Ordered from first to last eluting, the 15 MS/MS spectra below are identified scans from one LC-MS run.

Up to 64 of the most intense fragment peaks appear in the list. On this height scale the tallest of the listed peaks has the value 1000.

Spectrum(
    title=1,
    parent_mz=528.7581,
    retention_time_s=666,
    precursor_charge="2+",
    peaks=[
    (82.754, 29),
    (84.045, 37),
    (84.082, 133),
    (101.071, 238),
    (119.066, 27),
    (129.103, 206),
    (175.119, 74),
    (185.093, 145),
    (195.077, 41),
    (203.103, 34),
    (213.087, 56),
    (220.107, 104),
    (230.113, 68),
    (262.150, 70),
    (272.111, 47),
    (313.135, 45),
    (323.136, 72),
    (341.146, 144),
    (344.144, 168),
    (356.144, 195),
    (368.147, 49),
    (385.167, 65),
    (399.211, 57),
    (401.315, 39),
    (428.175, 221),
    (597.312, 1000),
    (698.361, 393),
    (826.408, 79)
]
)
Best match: ETQTPTHSR
Confidence: 99%
Fragment annotation: 597.312 y5, 698.361 y6, 101.071 immonium Q, 341.146 b3-H2O, 826.408 y7, 175.119 y1, 262.150 y2, 230.113 int TQ, 399.211 y3, 213.087 b2-H2O, 84.045 immonium E-H2O, 203.103 a2

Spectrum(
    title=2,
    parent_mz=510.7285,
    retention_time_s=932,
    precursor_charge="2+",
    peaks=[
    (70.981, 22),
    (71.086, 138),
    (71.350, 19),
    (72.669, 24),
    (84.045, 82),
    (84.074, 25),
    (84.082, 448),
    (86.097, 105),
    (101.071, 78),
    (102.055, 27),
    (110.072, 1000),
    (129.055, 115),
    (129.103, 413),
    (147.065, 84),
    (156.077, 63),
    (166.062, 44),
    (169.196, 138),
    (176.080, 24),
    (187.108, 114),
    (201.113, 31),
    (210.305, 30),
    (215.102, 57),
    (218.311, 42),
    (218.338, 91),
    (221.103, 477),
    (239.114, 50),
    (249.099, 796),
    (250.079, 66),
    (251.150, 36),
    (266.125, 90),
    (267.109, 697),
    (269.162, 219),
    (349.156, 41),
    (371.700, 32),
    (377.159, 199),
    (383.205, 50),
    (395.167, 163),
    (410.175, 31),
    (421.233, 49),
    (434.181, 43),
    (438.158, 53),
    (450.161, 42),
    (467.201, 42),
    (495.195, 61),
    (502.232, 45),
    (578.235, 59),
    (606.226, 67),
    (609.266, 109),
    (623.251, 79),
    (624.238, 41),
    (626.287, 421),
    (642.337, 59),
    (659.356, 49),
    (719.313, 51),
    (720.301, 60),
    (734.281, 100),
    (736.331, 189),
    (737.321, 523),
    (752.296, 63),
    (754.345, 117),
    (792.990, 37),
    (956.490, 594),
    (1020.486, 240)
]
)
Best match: EHQGGENHL
Confidence: 99%
Fragment annotation: 110.072 immonium H, 249.099 b2-H2O, 267.109 b2, 737.321 y7-NH3, 626.287 y6, 269.162 y2, 377.159 b3-H2O, 736.331 y7-H2O, 395.167 b3, 754.345 y7, 609.266 y6-NH3, 86.097 immonium L/I, 734.281 b7-H2O, 266.125 int HQ, 84.045 immonium E-H2O, 101.071 immonium Q, 752.296 b7, 383.205 y3, 239.114 a2, 434.181 b4-H2O, 251.150 y2-H2O, 102.055 a1

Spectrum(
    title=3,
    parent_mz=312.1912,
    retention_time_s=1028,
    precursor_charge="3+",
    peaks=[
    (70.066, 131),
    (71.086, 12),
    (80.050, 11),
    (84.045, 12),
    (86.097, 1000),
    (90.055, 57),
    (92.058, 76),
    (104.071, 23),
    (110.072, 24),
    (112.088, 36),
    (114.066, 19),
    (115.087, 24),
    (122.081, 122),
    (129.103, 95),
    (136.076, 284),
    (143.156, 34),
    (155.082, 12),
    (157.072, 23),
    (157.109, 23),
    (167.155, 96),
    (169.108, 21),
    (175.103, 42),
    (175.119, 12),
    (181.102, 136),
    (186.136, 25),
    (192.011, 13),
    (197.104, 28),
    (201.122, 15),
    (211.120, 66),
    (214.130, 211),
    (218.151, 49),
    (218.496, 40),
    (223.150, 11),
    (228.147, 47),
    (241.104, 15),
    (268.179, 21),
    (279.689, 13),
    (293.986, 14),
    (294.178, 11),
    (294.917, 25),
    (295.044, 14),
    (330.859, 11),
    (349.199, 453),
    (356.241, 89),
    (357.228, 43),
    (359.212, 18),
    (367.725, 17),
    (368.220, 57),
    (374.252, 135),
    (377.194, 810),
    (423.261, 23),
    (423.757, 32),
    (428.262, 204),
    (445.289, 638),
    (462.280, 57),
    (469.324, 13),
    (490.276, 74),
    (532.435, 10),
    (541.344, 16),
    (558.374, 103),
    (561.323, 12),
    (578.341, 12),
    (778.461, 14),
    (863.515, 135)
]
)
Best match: RGYLARKA
Confidence: 99%
Fragment annotation: 86.097 immonium L/I, 377.194 b3, 445.289 y4, 349.199 a3, 136.076 immonium Y, 214.130 b2, 428.262 y4-NH3, 374.252 y3, 558.374 y5, 356.241 y3-H2O, 490.276 b4, 462.280 a4, 90.055 y1, 218.151 y2, 228.147 int AR, 357.228 y3-NH3, 112.088 immonium R-NH3, 197.104 b2-NH3, 186.136 a2, 423.261 b7++, 359.212 b6++, 541.344 y5-NH3, 201.122 y2-NH3, 778.461 y7, 469.324 int LARK, 279.689 y5++, 561.323 b5, 223.150 y4++

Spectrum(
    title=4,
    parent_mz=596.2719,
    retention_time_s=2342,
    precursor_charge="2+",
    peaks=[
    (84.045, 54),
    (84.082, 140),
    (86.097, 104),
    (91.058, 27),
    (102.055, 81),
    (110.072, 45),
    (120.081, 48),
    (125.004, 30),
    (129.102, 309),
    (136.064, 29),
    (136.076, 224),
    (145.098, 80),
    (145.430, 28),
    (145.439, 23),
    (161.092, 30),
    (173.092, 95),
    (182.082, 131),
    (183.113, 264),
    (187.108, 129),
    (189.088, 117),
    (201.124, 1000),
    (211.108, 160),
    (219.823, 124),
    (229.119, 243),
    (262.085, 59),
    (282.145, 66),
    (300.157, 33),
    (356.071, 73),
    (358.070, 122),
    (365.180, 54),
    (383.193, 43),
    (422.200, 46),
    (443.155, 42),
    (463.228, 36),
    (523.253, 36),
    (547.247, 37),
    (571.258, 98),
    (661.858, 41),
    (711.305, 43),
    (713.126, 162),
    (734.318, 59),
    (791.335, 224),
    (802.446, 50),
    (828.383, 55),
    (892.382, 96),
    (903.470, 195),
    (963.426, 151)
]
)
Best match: EVATGYKNM(ox)Y
Confidence: 99%
Fragment annotation: 201.124 a2, 229.119 b2, 791.335 y6, 136.076 immonium Y, 211.108 b2-H2O, 963.426 y8, 84.082 immonium K-NH3, 182.082 y1, 571.258 y4, 892.382 y7, 173.092 int AT, 102.055 a1, 145.098 int AT-CO, 282.145 b3-H2O, 734.318 y5, 262.085 int NM(ox), 84.045 immonium E-H2O, 383.193 b4-H2O, 443.155 y3, 463.228 int GYKN, 300.157 b3

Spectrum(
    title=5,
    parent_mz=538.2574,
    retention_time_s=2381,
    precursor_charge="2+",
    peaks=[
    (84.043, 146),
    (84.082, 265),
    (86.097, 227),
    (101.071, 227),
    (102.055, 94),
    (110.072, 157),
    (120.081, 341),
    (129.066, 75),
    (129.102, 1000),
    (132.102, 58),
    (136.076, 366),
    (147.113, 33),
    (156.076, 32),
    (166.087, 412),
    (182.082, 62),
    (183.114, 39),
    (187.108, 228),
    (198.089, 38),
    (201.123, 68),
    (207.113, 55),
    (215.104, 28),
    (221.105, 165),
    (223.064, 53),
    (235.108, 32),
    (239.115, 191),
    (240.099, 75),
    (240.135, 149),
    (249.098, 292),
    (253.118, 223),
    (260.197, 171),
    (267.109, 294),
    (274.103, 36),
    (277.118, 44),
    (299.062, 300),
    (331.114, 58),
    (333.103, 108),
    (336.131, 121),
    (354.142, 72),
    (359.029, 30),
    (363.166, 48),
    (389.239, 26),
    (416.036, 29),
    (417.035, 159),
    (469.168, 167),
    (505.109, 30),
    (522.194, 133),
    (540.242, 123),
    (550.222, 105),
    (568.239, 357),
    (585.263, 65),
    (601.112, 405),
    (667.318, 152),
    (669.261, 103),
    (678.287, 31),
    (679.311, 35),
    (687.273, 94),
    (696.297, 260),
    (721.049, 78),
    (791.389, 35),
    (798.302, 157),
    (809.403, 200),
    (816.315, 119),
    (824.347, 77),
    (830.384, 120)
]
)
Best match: EHSGEFEKI
Confidence: 99%
Fragment annotation: 120.081 immonium F, 267.109 b2, 249.098 b2-H2O, 84.082 immonium K-NH3, 86.097 immonium L/I, 809.403 y7, 239.115 a2, 260.197 y2, 110.072 immonium H, 798.302 b7-H2O, 84.043 immonium E-H2O, 522.194 b5-H2O, 336.131 b3-H2O, 816.315 b7, 669.261 b6-H2O, 102.055 a1, 687.273 b6, 354.142 b3, 132.102 y1, 274.103 int SGE, 791.389 y7-H2O, 389.239 y3
Looks chimeric with: THDDVQQSF, 2+, precursor 538.74. Ions: 166.087 y1, 253.118 y2, 469.168 b4, 568.239 b5, 696.297 b6, 824.347 b7

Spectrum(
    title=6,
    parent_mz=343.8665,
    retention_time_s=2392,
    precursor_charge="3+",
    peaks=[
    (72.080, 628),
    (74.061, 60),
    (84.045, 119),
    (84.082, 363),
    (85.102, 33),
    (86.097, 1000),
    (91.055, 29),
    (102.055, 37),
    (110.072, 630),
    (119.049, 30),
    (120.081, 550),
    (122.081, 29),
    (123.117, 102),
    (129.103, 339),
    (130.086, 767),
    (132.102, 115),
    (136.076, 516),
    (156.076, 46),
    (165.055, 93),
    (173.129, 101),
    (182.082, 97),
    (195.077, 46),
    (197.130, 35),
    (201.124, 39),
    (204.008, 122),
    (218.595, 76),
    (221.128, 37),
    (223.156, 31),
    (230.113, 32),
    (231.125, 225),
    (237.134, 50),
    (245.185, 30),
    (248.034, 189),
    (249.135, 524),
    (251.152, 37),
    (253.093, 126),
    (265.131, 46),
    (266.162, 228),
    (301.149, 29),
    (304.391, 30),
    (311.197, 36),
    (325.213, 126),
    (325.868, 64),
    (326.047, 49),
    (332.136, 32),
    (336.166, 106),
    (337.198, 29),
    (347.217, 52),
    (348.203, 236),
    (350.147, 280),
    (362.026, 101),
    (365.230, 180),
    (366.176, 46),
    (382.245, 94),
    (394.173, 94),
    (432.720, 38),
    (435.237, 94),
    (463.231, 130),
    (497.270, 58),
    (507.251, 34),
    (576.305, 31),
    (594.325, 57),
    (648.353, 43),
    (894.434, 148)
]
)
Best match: KHVAPDHLL
Confidence: 99%
Fragment annotation: 86.097 immonium L/I, 110.072 immonium H, 72.080 immonium V, 249.135 y4++, 84.082 immonium K-NH3, 350.147 int PDH, 348.203 b3-NH3, 266.162 b2, 365.230 b3, 463.231 int PDHL, 132.102 y1, 382.245 y3, 497.270 y4, 594.325 y5, 347.217 b3-H2O, 366.176 int DHL, 648.353 b6, 576.305 y5-H2O, 245.185 y2

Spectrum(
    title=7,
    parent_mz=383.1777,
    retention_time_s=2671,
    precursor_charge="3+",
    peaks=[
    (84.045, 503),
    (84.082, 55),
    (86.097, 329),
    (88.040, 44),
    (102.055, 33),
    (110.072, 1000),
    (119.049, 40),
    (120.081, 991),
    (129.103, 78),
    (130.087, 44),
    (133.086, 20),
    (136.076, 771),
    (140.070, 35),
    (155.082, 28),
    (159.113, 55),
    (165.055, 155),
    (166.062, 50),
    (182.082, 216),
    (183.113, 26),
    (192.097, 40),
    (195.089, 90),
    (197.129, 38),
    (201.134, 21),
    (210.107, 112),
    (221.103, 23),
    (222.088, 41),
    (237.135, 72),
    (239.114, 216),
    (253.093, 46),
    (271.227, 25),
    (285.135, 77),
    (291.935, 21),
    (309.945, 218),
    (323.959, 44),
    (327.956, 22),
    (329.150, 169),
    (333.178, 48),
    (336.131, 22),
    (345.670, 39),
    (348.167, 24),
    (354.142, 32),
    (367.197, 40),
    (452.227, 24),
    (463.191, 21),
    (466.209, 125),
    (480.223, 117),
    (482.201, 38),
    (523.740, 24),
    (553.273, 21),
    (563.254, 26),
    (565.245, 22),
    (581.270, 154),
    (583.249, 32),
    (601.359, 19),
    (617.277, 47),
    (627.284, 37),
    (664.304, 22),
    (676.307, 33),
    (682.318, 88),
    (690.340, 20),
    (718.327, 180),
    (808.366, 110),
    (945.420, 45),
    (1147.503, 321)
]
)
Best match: TTHDQVHFY
Confidence: 99%
Fragment annotation: 110.072 immonium H, 120.081 immonium F, 136.076 immonium Y, 84.045 immonium Q-NH3, 182.082 y1, 239.114 int TH, 329.150 y2, 466.209 y3, 480.223 int HDQV, 808.366 y6, 682.318 b6, 285.135 int HF, 237.135 int VH, 253.093 int HD, 945.420 y7, 88.040 immonium D, 482.201 int THDQ, 676.307 y5-NH3, 583.249 b5, 354.142 int THD, 523.740 y8++, 221.103 int TH-H2O, 664.304 b6-H2O, 336.131 int THD-H2O

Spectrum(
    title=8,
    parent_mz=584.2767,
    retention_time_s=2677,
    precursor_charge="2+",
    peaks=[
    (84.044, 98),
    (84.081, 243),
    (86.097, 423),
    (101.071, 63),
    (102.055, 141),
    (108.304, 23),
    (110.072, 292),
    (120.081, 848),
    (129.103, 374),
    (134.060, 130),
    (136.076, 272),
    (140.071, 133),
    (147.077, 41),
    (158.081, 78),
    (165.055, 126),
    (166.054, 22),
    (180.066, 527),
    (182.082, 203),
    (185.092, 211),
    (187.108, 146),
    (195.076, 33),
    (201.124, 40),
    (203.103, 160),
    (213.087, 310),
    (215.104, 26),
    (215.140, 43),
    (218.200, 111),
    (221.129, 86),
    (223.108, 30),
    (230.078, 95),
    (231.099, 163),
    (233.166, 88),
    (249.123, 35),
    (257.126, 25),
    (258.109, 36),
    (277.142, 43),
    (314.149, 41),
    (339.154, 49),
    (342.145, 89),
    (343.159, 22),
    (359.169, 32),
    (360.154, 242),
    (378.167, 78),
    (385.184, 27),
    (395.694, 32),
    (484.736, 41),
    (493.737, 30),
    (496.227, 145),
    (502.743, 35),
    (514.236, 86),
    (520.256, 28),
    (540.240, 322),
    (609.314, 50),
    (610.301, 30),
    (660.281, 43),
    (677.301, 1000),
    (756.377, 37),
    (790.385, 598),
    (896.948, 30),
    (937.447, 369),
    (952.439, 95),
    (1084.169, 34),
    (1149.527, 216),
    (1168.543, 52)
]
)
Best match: ETFLHRSDY
Confidence: 99%
Fragment annotation: 677.301 y5, 120.081 immonium F, 790.385 y6, 86.097 immonium L/I, 937.447 y7, 540.240 y4, 213.087 b2-H2O, 110.072 immonium H, 136.076 immonium Y, 360.154 b3-H2O, 182.082 y1, 231.099 b2, 203.103 a2, 496.227 int HRSD, 102.055 a1, 84.044 immonium E-H2O, 221.129 int TF-CO, 378.167 b3, 339.154 y5++, 660.281 y5-NH3, 484.736 b8-H2O++, 249.123 int TF, 359.169 int RSD, 395.694 y6++, 610.301 b5-H2O, 493.737 b8++

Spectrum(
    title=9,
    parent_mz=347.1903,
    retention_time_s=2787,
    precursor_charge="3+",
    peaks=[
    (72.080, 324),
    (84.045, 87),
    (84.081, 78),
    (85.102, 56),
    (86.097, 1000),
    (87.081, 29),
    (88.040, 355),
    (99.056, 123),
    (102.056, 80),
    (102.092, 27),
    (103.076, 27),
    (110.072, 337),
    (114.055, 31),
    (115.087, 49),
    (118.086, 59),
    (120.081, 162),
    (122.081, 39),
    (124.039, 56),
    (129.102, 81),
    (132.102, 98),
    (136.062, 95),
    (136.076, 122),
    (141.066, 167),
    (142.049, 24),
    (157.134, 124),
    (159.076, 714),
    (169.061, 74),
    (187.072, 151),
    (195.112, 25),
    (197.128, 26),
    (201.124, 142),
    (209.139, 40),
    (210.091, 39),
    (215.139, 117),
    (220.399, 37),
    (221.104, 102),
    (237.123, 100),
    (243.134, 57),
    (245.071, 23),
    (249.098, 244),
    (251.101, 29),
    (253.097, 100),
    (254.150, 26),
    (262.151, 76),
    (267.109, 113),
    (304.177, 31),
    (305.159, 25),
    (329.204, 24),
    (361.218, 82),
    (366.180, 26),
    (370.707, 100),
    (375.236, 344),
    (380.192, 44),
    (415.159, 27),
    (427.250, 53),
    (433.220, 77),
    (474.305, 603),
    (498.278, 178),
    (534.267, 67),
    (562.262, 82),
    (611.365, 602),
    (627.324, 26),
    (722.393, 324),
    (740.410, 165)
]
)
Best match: DAIEHVSRI
Confidence: 99%
Fragment annotation: 86.097 immonium L/I, 159.076 a2, 474.305 y4, 611.365 y5, 88.040 a1, 375.236 y3, 110.072 immonium H, 72.080 immonium V, 722.393 y6-H2O, 249.098 int EH-H2O, 740.410 y6, 187.072 b2, 215.139 int IE-CO, 267.109 int EH, 370.707 y6++, 132.102 y1, 84.045 immonium E-H2O, 102.056 immonium E, 169.061 b2-H2O, 243.134 int IE, 427.250 y7++, 380.192 int IEH, 366.180 int EHV

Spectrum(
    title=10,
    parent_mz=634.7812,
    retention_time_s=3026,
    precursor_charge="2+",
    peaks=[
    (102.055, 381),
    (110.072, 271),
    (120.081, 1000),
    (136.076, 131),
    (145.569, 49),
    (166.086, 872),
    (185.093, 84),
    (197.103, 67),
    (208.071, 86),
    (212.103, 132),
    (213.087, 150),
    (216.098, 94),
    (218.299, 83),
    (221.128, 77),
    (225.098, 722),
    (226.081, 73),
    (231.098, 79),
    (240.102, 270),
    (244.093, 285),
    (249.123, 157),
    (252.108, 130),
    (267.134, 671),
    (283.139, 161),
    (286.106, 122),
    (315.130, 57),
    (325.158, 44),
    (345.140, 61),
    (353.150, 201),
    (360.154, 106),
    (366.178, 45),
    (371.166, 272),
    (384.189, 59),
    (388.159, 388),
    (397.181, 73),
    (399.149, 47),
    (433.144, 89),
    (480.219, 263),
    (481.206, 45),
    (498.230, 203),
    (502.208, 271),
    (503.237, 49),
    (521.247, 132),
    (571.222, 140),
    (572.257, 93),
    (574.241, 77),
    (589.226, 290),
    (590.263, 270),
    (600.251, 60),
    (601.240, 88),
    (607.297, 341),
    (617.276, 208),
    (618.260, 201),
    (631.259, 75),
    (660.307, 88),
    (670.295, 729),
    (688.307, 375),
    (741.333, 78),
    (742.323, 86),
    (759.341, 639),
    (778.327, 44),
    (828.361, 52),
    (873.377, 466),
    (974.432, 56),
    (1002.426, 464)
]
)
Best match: SHYNSVANETF
Confidence: 99%
Fragment annotation: 120.081 immonium F, 166.086 y1, 670.295 b6-H2O, 225.098 b2, 267.134 y2, 759.341 b7, 873.377 b8, 1002.426 b9, 388.159 b3, 102.055 immonium E, 688.307 b6, 589.226 b5, 244.093 int NE, 371.166 b7-H2O++, 502.208 b4, 110.072 immonium H, 249.123 y2-H2O, 213.087 int ET-H2O, 571.222 b5-H2O, 136.076 immonium Y, 216.098 int NE-CO, 660.307 a6, 742.323 b7-NH3, 231.098 int ET, 741.333 b7-H2O, 226.081 int NE-H2O, 197.103 a2, 345.140 int NET, 315.130 int ANE, 974.432 a9

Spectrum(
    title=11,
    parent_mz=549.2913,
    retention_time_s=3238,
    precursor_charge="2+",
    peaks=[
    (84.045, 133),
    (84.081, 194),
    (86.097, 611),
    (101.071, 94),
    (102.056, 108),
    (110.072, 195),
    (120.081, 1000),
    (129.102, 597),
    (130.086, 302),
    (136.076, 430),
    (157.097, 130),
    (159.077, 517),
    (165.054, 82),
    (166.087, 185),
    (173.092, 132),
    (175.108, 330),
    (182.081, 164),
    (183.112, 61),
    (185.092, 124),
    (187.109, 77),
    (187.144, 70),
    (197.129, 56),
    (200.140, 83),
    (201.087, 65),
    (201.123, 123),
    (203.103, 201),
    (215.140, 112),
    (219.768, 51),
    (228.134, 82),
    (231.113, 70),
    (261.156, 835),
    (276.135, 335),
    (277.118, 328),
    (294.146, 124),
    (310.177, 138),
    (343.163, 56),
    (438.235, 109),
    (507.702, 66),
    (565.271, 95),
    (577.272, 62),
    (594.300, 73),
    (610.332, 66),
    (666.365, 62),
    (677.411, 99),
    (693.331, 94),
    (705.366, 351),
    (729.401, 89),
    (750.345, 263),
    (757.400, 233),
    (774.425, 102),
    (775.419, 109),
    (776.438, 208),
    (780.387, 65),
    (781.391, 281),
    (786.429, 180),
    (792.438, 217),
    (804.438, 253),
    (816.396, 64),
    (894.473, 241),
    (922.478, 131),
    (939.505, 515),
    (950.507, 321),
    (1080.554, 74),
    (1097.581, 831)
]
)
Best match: SAFDRKVQF
Confidence: 99%
Fragment annotation: 120.081 immonium F, 261.156 y4++, 1097.581 parent, 159.077 b2, 939.505 y7, 705.366 b6, 276.135 y2-H2O, 277.118 y2-NH3, 804.438 b7, 792.438 y6, 776.438 a7, 84.081 immonium K-NH3, 166.087 y1, 786.429 b7-H2O, 84.045 immonium Q-NH3, 922.478 y7-NH3, 294.146 y2, 774.425 y6-H2O, 677.411 y5, 101.071 immonium Q, 577.272 b5

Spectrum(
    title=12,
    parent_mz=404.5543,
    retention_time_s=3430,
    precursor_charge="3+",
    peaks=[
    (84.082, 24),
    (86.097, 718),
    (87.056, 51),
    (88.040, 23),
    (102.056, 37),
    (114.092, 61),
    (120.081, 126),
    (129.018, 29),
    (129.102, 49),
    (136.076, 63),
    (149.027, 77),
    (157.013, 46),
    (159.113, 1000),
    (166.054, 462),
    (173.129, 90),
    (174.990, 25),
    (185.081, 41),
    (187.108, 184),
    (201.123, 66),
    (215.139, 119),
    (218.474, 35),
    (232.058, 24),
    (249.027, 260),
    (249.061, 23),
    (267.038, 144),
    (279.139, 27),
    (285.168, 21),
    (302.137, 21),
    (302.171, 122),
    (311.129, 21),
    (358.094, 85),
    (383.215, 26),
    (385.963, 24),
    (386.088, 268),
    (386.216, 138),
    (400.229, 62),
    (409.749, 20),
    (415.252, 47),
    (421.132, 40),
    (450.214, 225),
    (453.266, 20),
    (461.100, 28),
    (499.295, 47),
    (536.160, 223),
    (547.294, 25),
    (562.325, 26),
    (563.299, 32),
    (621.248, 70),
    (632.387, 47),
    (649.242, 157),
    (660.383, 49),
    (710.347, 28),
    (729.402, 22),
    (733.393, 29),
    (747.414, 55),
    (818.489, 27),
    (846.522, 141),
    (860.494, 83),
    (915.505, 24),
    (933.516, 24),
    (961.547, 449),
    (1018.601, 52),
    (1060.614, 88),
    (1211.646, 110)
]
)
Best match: SVDRKFISLM(ox)
Confidence: 99%
Fragment annotation: 159.113 a2, 86.097 immonium L/I, 166.054 y1, 961.547 y8-CH4SO, 187.108 b2, 846.522 y7-CH4SO, 120.081 immonium F, 302.171 y3-CH4SO, 215.139 y2-CH4SO, 1211.646 parent, 1060.614 y9-CH4SO, 400.229 int DRK, 102.056 y1-CH4SO, 733.393 b6, 279.139 y2, 562.325 y5-CH4SO, 915.505 b8-H2O, 933.516 b8, 84.082 immonium K-NH3, 88.040 immonium D, 302.137 b3

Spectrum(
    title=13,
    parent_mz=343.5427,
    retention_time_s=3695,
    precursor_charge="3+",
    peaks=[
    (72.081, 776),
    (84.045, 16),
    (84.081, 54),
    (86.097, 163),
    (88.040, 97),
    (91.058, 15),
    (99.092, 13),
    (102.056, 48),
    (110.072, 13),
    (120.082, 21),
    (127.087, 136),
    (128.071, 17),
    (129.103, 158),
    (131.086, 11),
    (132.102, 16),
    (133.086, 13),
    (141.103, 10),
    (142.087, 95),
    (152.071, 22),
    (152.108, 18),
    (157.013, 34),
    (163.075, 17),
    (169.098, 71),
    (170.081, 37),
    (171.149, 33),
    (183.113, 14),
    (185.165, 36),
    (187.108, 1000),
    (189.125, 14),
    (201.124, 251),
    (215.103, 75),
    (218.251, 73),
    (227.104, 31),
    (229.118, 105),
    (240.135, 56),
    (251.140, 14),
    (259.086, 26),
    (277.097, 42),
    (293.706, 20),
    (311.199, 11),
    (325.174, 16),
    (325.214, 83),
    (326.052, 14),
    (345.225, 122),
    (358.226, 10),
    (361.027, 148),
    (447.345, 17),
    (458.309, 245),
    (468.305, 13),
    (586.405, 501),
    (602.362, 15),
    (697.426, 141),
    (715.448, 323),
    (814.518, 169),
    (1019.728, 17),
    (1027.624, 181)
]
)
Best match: DVVEKIRGL
Confidence: 99%
Fragment annotation: 187.108 a2, 72.081 immonium V, 586.405 y5, 715.448 y6, 201.124 int VE-CO, 458.309 y4, 814.518 y7, 86.097 immonium L/I, 345.225 y3, 229.118 int VE, 88.040 a1, 215.103 b2, 84.081 immonium K-NH3, 102.056 immonium E, 293.706 y5++, 84.045 immonium E-H2O, 132.102 y1, 189.125 y2, 358.226 y6++

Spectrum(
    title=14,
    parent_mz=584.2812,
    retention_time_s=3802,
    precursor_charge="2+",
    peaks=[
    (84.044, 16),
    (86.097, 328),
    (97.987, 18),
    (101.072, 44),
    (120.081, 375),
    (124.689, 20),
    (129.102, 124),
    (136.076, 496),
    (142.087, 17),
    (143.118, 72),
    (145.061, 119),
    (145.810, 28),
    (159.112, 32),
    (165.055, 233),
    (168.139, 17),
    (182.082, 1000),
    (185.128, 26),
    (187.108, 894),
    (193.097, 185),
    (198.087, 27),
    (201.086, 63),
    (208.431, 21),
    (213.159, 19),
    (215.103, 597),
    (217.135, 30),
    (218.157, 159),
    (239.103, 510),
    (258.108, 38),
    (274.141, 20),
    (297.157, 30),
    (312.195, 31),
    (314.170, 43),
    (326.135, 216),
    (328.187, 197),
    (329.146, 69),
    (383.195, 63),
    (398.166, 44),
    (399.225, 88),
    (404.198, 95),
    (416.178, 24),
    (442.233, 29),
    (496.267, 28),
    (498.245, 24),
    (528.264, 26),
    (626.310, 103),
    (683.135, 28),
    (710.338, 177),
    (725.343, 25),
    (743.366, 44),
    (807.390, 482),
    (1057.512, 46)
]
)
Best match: DVIAEQSVSGY
Confidence: 99%
Fragment annotation: 182.082 y1, 187.108 a2, 215.103 b2, 239.103 y2, 136.076 immonium Y, 86.097 immonium L/I, 326.135 y3, 328.187 b3, 145.061 int SG, 399.225 b4, 329.146 int AEQ, 201.086 int AE, 101.072 immonium Q, 314.170 int IAE, 258.108 int EQ, 442.233 int IAEQ, 185.128 int IA, 528.264 b5, 725.343 b7-H2O, 416.178 int AEQS, 274.141 int SVS, 213.159 int VI, 84.044 immonium E-H2O

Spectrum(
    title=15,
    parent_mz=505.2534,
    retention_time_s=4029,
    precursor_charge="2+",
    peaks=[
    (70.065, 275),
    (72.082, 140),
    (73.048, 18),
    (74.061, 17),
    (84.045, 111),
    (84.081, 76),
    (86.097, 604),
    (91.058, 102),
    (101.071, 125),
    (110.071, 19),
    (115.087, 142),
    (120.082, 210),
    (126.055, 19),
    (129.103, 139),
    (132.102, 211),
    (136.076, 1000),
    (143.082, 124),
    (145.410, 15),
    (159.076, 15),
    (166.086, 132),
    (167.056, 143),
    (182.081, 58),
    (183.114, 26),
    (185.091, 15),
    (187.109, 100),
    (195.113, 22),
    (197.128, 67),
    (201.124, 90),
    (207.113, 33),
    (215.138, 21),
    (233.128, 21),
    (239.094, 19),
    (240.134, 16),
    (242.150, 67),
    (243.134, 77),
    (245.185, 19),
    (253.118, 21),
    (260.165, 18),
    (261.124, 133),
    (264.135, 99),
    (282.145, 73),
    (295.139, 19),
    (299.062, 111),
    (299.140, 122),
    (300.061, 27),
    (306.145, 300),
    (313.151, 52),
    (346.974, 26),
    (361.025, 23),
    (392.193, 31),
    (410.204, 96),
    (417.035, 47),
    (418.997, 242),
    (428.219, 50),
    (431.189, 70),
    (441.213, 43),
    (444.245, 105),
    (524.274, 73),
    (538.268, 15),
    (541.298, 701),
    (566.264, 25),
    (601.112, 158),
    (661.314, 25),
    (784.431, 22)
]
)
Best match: AAYYPPSQI
Confidence: 99%
Fragment annotation: 136.076 immonium Y, 541.298 y5, 86.097 immonium L/I, 306.145 b3, 70.065 immonium P, 132.102 y1, 115.087 a2, 261.124 int YP, 101.071 immonium Q, 143.082 b2, 84.045 immonium Q-NH3, 444.245 y4, 264.135 int PPS-H2O, 410.204 int PPSQ, 243.134 y2-NH3, 282.145 int PPS, 524.274 y5-NH3, 242.150 y2-H2O, 313.151 int PSQ, 566.264 b5, 195.113 int PP, 233.128 int YP-CO, 295.139 int PSQ-H2O, 260.165 y2, 538.268 a5, 185.091 int PS

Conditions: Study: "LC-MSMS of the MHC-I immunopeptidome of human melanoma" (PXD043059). The sample originates from Homo sapiens. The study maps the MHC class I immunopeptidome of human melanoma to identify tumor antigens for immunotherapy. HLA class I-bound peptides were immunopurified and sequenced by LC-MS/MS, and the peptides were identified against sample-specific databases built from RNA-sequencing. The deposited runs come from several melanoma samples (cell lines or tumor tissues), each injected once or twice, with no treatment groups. The sample: extract: MHC class I immunoprecipitated peptides. No protease step here; the peptides were measured undigested. The data come from orbitrap.